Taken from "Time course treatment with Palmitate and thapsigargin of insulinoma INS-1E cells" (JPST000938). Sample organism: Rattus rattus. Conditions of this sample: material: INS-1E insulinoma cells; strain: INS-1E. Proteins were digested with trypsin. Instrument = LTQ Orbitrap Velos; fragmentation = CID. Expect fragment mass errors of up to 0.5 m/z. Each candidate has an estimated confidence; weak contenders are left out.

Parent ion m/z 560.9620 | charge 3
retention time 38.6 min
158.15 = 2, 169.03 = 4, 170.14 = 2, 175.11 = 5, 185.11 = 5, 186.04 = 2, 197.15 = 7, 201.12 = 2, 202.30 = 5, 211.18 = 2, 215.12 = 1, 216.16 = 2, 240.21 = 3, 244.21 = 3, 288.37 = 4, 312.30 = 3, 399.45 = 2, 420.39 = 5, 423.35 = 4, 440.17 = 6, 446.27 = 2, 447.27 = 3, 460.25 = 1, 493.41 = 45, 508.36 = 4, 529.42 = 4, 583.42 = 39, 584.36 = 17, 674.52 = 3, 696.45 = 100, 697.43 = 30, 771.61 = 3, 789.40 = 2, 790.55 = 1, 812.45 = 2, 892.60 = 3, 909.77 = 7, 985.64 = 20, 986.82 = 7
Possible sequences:
#1 [+304.2054]-DYIPVDQEELR [confident, 99%]
Chemical formula: C67[13C]7H117N18[15N]O25
Calculated mass: 1679.8673 Da
Error: -1.9 ppm
Explained intensity: 72%
Bonds covered: 7 of 10
Observed mass: 1679.864 Da
Order not shown by the fragments: P4-V5, Q7-E9
Assignments: 175.11 y1; 288.37 y2; 399.45 y3-H2O; 420.39 b1; 493.41 y8++; 529.42 y4-NH3; 583.42 b2; 584.36 b2 isotope; 674.52 y5; 696.45 b3; 789.40 y6; 790.55 y6 isotope; 892.60 b5; 985.64 y8; 986.82 y8 isotope